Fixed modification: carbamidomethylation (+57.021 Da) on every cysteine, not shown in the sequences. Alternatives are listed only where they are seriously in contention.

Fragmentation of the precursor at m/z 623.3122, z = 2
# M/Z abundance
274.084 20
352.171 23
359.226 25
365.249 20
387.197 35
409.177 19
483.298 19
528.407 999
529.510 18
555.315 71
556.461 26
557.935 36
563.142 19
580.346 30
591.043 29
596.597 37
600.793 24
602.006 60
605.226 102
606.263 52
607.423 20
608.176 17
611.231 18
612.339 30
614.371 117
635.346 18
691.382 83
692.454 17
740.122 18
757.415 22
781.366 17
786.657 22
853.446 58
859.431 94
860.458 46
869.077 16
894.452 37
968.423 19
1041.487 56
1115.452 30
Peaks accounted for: 352.171: y2 | 859.431: y7 | 387.197: b4 | 781.366: b8 | 894.452: b9 | 1041.487: b10
Best match: SEGLPAPEIFW [0.75]; else none of these [0.25]

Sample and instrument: The biological source of the sample is Homo sapiens. Digestion protease: chymotrypsin. Fragmentation | CID.